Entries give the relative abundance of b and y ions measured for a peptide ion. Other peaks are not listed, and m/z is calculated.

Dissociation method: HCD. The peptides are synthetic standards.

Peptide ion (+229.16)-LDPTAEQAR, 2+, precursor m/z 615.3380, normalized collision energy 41
[175.119,32] = y1;[246.156,4] = y2;[252.132,3] = y4²⁺
[343.254,16] = b1;[374.215,16] = y3;[458.281,78] = b2
[503.257,2] = y4;[555.334,2] = b3;[574.294,3] = y5
[656.382,9] = b4;[675.342,2] = y6;[727.419,10] = b5
[772.395,100] = y7;[856.461,9] = b6;[887.422,5] = y8
[984.520,2] = b7

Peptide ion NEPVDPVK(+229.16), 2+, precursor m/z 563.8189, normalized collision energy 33
[244.093,13] = b2;[341.146,8] = b3;[344.216,10] = y4²⁺
[376.276,16] = y1;[440.214,2] = b4;[442.276,59] = y6²⁺
[475.344,6] = y2;[555.241,1] = b5;[572.397,100] = y3
[687.424,40] = y4;[786.492,6] = y5;[883.545,17] = y6

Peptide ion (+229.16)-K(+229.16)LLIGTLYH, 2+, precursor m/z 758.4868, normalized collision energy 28
[156.077,70] = y1;[319.140,34] = y2;[432.224,5] = y3
[463.844,4] = b4²⁺;[492.355,3] = b5²⁺;[533.272,2] = y4
[542.878,23] = b6²⁺;[587.428,6] = b1;[590.293,10] = y5
[599.420,69] = b7²⁺;[680.952,100] = b8²⁺;[700.512,5] = b2
[703.377,5] = y6;[813.596,14] = b3;[926.680,20] = b4
[929.545,3] = y8;[983.702,5] = b5;[1084.749,19] = b6
[1197.833,40] = b7;[1360.897,71] = b8

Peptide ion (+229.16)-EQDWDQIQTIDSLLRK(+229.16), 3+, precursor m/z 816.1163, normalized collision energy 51
[359.213,47] = b1;[376.276,37] = y1;[423.292,10] = y5²⁺
[487.271,26] = b2;[532.377,3] = y2;[602.298,100] = b3
[645.461,2] = y3;[758.545,1] = y4;[788.378,9] = b4
[845.577,12] = y5;[903.405,44] = b5;[960.604,2] = y6
[1031.463,12] = b6;[1144.547,1] = b7;[1174.736,2] = y8

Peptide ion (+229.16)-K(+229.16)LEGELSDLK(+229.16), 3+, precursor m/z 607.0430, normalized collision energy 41
[294.218,15] = b1²⁺;[350.760,9] = b2²⁺;[376.276,49] = y1
[415.281,36] = b3²⁺;[443.792,16] = b4²⁺;[489.360,76] = y2
[508.313,77] = b5²⁺;[564.855,23] = b6²⁺;[587.428,20] = b1
[604.387,28] = y3;[608.371,15] = b7²⁺;[665.885,100] = b8²⁺
[691.419,52] = y4;[700.512,6] = b2;[722.427,10] = b9²⁺
[804.503,24] = y5;[829.555,12] = b3;[886.576,7] = b4
[933.545,5] = y6;[990.567,22] = y7;[1015.619,21] = b5
[1119.609,12] = y8;[1128.703,5] = b6;[1215.735,4] = b7
[1232.694,14] = y9;[1330.762,22] = b8

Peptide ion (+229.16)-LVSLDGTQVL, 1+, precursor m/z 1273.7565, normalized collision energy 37
[343.254,100] = b1;[442.323,59] = b2;[529.355,65] = b3
[642.439,21] = b4;[757.466,75] = b5;[814.487,16] = b6
[915.535,19] = b7;[1043.593,14] = b8

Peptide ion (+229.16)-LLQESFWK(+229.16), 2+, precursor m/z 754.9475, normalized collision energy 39
[343.254,100] = b1;[376.276,60] = y1;[456.338,49] = b2
[562.355,41] = y2;[584.397,34] = b3;[709.423,19] = y3
[713.440,31] = b4;[796.456,30] = y4;[800.472,24] = b5
[925.498,17] = y5;[947.540,17] = b6;[1053.557,16] = y6
[1133.619,7] = b7;[1166.641,20] = y7

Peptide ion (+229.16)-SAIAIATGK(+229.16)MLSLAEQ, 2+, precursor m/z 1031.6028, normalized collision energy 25
[147.076,2] = y1;[276.119,2] = y2;[317.202,4] = b1
[347.156,3] = y3;[388.239,6] = b2;[460.240,2] = y4
[501.323,18] = b3;[547.272,6] = y5;[572.361,15] = b4
[636.408,5] = b9²⁺;[660.356,2] = y6;[685.445,22] = b5
[701.928,8] = b10²⁺;[756.482,14] = b6;[758.470,26] = b11²⁺
[791.397,3] = y7;[801.986,19] = b12²⁺;[857.529,9] = b7
[858.528,38] = b13²⁺;[894.047,53] = b14²⁺;[914.551,1] = b8
[958.568,100] = b15²⁺;[1148.655,2] = y8;[1205.676,6] = y9
[1271.809,3] = b9;[1306.724,8] = y10;[1377.761,10] = y11
[1402.849,2] = b10;[1490.845,4] = y12;[1515.933,2] = b11
[1561.882,5] = y13;[1602.965,1] = b12

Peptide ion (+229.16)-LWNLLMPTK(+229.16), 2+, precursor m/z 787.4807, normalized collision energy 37
[343.254,53] = b1;[376.276,25] = y1;[477.323,6] = y2
[529.334,20] = b2;[574.376,100] = y3;[643.377,40] = b3
[705.417,36] = y4;[756.461,37] = b4;[818.501,15] = y5
[869.545,36] = b5;[931.585,6] = y6;[1000.585,18] = b6
[1045.628,6] = y7;[1231.707,5] = y8

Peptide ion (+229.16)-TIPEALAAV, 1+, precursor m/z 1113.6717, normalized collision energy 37
[189.123,1] = y2;[331.218,100] = b1;[444.302,66] = b2
[541.355,1] = b3;[670.397,27] = b4;[741.434,25] = b5
[854.518,12] = b6;[925.556,7] = b7;[996.593,2] = b8

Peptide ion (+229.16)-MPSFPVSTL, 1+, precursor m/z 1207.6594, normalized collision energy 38
[233.150,2] = y2;[320.182,4] = y3;[361.211,100] = b1
[419.250,1] = y4;[458.263,9] = b2;[516.303,14] = y5
[545.295,48] = b3;[663.371,3] = y6;[692.364,29] = b4
[789.417,3] = b5;[847.456,2] = y8;[888.485,5] = b6
[975.517,2] = b7

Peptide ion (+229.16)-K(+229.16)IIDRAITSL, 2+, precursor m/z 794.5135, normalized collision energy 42
[132.102,7] = y1;[219.134,14] = y2;[320.182,5] = y3
[542.866,34] = b5²⁺;[578.384,17] = b6²⁺;[587.428,40] = b1
[634.926,11] = b7²⁺;[660.404,100] = y6;[685.450,10] = b8²⁺
[700.512,18] = b2;[728.966,11] = b9²⁺;[775.431,7] = y7
[813.596,9] = b3;[888.515,15] = y8;[928.623,39] = b4
[1001.599,13] = y9;[1084.724,5] = b5

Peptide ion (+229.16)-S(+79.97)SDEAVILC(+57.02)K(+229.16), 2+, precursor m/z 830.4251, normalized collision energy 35
[376.276,75] = y1;[397.169,29] = b1;[536.306,94] = y2
[599.228,28] = b3;[649.390,100] = y3;[728.270,18] = b4
[762.474,79] = y4;[799.307,21] = b5;[861.543,30] = y5
[898.376,23] = b6;[932.580,24] = y6;[1011.460,11] = b7
[1061.623,32] = y7;[1124.544,4] = b8;[1176.650,5] = y8
[1263.682,12] = y9

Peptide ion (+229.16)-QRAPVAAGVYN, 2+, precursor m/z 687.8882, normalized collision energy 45
[133.061,6] = y1;[358.229,48] = b1;[391.248,67] = b5²⁺
[426.766,100] = b6²⁺;[462.285,48] = b7²⁺;[490.796,100] = b8²⁺
[514.330,56] = b2;[585.367,20] = b3;[682.420,8] = b4
[781.488,18] = b5;[852.525,30] = b6;[923.562,18] = b7
[980.584,64] = b8